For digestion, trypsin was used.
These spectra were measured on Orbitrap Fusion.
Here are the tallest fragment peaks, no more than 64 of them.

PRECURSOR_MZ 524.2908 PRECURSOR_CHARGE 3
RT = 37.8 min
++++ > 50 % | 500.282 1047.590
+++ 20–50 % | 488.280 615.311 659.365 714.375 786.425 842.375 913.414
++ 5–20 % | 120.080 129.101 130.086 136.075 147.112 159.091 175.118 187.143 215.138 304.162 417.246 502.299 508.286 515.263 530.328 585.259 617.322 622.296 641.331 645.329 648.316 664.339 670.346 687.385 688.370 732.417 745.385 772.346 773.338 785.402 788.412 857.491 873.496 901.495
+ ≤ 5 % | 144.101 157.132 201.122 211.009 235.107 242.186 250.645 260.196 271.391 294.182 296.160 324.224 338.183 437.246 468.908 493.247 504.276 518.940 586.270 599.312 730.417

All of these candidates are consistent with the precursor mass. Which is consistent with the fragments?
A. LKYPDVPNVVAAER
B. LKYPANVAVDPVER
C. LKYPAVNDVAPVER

Best fit: B
b and y ions matched to peaks: 5 for A, 11 for B and 8 for C.

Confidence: confident, 99%
Interpreted peaks:
500.282: y_4
714.375: y_6
615.311: y_5
136.075: Y immonium
785.402: y_7
175.118: y_1
857.491: b_8
670.346: b_6-NH3
304.162: y_2
687.385: b_6
502.299: b_4
242.186: b_2
250.645: y_4^2